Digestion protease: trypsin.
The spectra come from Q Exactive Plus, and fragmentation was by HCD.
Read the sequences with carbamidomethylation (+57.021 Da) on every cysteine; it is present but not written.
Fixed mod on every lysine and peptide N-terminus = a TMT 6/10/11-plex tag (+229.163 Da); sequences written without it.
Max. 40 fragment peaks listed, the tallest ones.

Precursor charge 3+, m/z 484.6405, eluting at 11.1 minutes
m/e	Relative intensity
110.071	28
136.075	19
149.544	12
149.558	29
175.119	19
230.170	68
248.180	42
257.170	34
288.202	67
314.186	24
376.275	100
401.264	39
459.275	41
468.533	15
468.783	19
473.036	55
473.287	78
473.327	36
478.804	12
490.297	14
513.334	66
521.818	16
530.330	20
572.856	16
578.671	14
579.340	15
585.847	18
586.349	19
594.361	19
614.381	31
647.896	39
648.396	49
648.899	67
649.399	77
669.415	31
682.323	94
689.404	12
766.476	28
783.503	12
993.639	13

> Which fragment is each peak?
y1 376.275, tag ion 230.170, b3 459.275, y2 473.327, b5 669.415, b8²⁺ 490.297, y7 993.639, y5 783.503

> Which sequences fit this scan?
GATPIPGRPK [99%]